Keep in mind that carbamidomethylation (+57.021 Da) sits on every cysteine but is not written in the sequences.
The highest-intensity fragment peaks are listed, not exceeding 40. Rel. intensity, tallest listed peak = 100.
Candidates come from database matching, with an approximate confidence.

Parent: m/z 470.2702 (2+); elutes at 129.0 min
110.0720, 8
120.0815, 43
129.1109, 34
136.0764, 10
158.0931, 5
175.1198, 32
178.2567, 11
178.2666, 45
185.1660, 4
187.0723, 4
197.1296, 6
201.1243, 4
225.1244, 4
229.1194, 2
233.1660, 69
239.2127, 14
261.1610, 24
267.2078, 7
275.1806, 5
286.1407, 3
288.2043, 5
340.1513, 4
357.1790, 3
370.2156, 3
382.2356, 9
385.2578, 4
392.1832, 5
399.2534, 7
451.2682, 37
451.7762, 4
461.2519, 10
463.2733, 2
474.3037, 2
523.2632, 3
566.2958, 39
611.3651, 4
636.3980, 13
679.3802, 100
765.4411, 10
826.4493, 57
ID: IFLDYLR 50% / IFIDYLR 50%
Mass alone cannot separate the I and L versions.
Measured neutral mass: 938.526 Da
Fragment matches for the leading candidate: Imm-F = 120.0815, Imm-Y = 136.0764, y1-NH3 = 158.0931, y1 = 175.1198, int LD-CO = 201.1243, int LD = 229.1194, a2 = 233.1660, b2 = 261.1610, y2 = 288.2043, int LDY = 392.1832, y3 = 451.2682, y4 = 566.2958, y5 = 679.3802, y6 = 826.4493

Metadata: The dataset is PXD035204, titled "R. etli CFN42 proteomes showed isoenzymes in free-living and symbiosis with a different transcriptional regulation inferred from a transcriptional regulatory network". The biological source of the sample is Rhizobium etli CFN 42. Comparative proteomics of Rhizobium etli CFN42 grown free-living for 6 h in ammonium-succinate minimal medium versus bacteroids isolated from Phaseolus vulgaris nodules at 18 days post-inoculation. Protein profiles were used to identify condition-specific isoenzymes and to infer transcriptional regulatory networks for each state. Sample conditions: strain: CFN42; material: bacteroids from root nodules; setting: symbiosis with Phaseolus vulgaris; time: 18 days post-inoculation. Proteolysis: trypsin. Acquisition details: instrument LTQ, fragmentation HCD.